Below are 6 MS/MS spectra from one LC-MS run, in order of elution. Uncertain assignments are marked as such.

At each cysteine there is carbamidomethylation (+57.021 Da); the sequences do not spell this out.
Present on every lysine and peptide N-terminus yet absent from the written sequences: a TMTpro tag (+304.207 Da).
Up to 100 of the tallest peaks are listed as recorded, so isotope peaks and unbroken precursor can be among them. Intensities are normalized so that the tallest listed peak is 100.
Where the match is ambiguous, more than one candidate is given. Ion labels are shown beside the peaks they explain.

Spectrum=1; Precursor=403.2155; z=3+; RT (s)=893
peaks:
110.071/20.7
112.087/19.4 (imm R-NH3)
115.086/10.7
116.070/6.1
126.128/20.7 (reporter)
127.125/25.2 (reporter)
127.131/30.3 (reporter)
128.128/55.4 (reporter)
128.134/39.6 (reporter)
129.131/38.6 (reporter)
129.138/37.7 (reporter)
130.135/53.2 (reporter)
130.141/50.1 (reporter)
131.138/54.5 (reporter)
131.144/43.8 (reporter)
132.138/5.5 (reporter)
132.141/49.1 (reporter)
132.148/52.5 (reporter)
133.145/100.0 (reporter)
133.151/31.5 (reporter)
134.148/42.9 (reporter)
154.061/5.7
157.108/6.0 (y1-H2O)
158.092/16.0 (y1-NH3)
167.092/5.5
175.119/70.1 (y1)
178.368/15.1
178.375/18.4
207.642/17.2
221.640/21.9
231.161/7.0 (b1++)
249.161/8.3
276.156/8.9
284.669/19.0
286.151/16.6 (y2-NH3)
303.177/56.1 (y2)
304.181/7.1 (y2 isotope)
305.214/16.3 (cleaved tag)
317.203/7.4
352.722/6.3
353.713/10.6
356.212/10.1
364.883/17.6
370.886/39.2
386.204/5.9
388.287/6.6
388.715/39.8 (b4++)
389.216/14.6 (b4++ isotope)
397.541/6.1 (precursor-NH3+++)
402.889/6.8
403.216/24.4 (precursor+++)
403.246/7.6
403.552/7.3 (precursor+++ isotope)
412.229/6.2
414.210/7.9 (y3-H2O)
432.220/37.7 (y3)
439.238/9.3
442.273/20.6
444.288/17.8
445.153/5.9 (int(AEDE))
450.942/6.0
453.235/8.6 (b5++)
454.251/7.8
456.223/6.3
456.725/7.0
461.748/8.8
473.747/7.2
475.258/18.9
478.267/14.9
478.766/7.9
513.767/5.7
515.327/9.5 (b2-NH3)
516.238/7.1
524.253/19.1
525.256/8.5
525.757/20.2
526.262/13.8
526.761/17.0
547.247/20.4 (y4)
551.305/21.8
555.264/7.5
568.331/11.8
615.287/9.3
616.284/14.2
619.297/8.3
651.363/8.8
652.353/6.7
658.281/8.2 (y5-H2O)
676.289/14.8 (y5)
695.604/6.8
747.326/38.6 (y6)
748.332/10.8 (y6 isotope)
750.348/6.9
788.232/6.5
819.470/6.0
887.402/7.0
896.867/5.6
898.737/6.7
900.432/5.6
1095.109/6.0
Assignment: RAEDEQR
Posterior probability: 99%
Mods: only the fixed ones
Theoretical neutral mass: 1206.6278 Da
Intensity explained: 65%
Order taken from the database: none

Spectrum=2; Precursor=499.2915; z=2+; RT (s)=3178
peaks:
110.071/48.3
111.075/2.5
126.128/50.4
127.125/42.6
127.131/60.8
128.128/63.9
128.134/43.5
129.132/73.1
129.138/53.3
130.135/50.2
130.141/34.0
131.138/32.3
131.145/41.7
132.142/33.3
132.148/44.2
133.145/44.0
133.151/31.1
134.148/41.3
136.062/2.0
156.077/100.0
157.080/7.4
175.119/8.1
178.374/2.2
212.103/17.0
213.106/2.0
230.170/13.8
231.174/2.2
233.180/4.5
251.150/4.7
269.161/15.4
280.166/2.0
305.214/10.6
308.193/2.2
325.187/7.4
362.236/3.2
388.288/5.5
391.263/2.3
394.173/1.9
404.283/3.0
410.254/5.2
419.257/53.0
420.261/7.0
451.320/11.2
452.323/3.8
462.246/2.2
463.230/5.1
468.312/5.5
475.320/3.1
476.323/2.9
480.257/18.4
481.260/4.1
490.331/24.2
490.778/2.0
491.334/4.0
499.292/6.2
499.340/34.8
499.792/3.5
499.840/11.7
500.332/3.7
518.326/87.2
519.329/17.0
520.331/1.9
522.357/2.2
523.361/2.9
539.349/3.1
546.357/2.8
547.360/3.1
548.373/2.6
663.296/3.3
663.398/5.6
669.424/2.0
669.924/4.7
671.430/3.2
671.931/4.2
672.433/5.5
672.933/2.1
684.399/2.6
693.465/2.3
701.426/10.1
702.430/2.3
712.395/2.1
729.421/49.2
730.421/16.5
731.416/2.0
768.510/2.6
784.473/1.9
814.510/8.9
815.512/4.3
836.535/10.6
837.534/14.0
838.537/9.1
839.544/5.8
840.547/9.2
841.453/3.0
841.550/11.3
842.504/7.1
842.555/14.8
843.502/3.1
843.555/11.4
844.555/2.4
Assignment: no confident match

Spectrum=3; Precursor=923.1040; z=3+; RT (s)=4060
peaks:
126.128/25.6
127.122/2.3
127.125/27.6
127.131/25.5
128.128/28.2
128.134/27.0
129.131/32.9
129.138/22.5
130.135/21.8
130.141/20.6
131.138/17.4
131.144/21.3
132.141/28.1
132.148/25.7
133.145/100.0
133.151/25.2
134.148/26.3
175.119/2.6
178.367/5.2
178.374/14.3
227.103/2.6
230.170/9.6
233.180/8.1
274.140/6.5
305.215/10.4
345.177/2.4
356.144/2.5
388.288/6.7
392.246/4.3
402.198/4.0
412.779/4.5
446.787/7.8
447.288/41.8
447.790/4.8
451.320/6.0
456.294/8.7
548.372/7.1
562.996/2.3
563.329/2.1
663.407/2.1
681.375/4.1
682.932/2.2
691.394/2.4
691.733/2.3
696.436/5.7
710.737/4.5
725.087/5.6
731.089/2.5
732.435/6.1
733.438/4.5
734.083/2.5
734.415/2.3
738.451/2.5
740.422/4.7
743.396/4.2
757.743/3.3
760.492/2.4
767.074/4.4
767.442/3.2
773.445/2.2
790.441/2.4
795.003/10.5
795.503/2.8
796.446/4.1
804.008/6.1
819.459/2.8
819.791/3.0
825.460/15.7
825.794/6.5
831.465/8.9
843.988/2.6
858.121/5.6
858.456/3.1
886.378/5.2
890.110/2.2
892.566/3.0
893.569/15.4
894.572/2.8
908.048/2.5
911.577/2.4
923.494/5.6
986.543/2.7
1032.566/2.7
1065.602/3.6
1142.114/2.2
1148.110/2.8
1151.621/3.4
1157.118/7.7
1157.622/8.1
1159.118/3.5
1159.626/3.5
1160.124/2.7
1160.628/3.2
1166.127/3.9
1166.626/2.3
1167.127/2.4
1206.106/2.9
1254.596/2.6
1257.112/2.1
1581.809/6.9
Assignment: no peptide assigned

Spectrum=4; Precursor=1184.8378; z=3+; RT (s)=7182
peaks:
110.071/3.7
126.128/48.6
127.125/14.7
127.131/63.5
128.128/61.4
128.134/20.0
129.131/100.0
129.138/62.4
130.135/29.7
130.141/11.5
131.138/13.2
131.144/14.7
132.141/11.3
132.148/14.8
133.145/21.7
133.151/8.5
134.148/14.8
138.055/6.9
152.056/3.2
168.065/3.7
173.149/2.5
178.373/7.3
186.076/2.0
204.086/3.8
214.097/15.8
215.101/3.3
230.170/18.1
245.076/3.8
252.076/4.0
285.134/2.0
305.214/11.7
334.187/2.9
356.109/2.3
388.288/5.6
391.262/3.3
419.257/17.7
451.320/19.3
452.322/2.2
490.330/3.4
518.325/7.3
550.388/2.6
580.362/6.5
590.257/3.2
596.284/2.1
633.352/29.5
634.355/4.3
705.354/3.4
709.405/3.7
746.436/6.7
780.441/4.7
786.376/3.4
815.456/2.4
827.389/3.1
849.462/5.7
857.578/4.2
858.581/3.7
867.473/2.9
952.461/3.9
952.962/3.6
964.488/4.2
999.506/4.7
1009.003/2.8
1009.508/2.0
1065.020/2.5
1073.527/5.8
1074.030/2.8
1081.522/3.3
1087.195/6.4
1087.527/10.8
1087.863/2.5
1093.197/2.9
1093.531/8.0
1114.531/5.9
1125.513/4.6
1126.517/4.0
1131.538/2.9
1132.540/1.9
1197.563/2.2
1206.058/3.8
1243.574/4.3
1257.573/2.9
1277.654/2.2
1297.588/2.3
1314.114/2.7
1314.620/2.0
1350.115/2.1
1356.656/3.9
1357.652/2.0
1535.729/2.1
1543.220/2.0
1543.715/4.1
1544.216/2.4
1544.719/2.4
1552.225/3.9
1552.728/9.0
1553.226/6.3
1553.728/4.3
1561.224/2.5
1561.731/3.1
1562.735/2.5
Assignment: no peptide assigned

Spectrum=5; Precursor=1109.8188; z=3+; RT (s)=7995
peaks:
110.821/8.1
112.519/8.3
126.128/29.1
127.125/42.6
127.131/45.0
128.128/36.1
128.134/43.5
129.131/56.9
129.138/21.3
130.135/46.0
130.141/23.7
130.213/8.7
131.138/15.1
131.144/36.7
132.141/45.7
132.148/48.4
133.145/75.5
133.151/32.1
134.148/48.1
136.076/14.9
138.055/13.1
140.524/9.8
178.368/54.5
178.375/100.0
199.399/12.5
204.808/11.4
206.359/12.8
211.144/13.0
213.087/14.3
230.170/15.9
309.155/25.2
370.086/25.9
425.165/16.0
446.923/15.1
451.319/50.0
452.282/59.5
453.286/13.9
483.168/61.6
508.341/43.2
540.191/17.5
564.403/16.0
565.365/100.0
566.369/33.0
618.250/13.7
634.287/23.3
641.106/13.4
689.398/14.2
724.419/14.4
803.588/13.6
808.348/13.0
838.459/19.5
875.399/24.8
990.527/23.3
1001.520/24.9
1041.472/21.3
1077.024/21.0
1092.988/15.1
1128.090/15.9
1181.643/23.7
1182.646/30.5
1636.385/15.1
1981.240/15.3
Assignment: none found

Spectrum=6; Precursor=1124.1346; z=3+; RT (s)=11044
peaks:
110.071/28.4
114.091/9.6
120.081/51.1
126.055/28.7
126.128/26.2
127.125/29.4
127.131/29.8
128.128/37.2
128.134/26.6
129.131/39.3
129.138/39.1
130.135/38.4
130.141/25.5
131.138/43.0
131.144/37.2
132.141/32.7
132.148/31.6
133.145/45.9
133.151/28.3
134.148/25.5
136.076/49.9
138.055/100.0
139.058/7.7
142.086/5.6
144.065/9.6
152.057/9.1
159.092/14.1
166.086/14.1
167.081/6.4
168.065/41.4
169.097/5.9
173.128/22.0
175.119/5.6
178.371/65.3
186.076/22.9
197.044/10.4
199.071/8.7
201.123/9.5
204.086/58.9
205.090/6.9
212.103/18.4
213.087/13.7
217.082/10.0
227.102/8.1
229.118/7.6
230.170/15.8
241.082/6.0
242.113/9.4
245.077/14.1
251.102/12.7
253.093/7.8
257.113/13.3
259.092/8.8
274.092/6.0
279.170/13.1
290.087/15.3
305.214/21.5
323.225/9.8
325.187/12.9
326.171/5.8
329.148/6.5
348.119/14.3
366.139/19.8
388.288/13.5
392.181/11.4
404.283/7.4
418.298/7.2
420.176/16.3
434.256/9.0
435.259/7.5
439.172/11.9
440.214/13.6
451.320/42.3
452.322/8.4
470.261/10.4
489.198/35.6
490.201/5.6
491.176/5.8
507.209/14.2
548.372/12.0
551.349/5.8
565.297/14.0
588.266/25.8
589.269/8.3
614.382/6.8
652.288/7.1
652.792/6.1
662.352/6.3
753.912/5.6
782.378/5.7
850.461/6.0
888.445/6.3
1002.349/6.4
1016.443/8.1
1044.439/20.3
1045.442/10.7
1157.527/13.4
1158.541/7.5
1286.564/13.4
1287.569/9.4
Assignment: unknown

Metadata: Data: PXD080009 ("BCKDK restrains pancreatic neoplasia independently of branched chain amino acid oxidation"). Origin (species): Mus musculus. Sample details: material: pancreas tissue; extract: phosphopeptide enrichment (Fe-NTA). The protease used was trypsin. The measurements used Orbitrap Fusion Lumos as the mass spectrometer and HCD for fragmentation.